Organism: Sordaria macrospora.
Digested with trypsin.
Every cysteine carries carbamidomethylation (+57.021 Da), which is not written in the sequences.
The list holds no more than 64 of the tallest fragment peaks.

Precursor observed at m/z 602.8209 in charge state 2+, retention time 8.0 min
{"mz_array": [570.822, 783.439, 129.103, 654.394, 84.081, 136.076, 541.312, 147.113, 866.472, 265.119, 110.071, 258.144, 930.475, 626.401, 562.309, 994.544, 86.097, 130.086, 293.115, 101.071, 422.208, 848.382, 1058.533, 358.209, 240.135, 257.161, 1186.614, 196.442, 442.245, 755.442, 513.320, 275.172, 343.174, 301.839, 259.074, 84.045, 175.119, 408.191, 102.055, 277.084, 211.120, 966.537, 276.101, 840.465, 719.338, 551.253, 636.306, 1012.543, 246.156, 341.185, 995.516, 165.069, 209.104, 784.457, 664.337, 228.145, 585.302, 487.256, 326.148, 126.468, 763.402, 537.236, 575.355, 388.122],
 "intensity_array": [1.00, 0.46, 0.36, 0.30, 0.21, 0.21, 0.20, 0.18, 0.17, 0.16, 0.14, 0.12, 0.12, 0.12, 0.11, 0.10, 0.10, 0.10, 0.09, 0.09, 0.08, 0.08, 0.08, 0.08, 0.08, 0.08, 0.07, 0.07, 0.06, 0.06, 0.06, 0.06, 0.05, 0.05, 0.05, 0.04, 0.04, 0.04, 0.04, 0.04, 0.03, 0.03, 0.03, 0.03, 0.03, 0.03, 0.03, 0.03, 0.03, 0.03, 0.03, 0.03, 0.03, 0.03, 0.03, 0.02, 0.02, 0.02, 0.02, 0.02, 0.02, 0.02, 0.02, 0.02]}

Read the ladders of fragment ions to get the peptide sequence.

With m/z 602.8209 and charge 2+, the precursor has a neutral mass of 1203.627 Da.

y ions, from the C-terminus, starting at water plus a proton (19.018):
y1 147.113: +128.095 = K
y2 275.172: +128.059 = Q
y3 422.208: +147.036 = M(+15.99)
y4 551.253: +129.045 = E
y5 664.337: +113.084 = L/I
y6 763.402: +99.065 = V
Subtract the last y ion from the whole peptide (MH+): 441.23 = a gap of unknown composition

b ladder (N-terminus first), start = proton (1.007):
b2 228.145: +227.138 = possibly A + R, or L/I + N, or Q + V (order not shown)
b3 343.174: +115.029 = D
b4 442.245: +99.071 = V
b5 541.312: +99.067 = V
b6 654.394: +113.082 = L/I
b7 783.439: +129.045 = E
b8 930.475: +147.036 = M(+15.99)
b9 1058.533: +128.058 = Q
The last b ion falls 128.09 short of MH+ minus water, which corresponds to K

Reading, N- to C-terminus: (227.138 Da)DVVLEM[+15.9949]QK (unresolved stretches are given as masses). Read L as L or I.

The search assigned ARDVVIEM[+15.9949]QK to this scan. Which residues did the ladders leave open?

- AR: calculated 227.138, observed 227.138
The whole peptide comes to 1203.628 Da, against 1203.627 measured.

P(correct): 0.99
What each peak is:
mz,ion
147.113,y1
275.172,y2
422.208,y3
551.253,y4
664.337,y5
763.402,y6
228.145,b2
343.174,b3
442.245,b4
541.312,b5
654.394,b6
783.439,b7
930.475,b8
1058.533,b9
129.103,y1-H2O
130.086,y1-NH3
257.161,y2-H2O
258.144,y2-NH3
358.209,y3-CH4SO
487.256,y4-CH4SO
211.120,b2-NH3
326.148,b3-NH3
866.472,b8-CH4SO
513.320,a5
626.401,a6
755.442,a7
570.822,prec-CH4SO^2
84.045,imm(E-H2O)
84.081,imm(K-NH3)
86.097,imm(L/I)
101.071,imm(Q)
102.055,imm(E)